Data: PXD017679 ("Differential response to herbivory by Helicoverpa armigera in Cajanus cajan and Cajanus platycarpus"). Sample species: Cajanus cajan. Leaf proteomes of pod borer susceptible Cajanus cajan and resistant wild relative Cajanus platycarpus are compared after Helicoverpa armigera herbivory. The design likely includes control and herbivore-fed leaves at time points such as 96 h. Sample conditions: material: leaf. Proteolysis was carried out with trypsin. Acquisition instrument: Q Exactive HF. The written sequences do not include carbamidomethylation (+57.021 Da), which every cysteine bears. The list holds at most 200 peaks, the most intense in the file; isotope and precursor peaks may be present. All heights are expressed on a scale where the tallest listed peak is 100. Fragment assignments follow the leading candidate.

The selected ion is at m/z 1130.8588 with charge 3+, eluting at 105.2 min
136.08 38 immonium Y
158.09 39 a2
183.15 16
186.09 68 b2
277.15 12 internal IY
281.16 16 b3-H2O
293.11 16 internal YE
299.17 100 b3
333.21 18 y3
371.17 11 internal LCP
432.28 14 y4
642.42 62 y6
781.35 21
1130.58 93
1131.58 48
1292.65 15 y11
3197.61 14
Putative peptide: NAIYEYFDTNYSNNFNKFDDLCPIVSVK (confidence 60%) / none of these (confidence 40%)
Precursor neutral mass: 3389.555 Da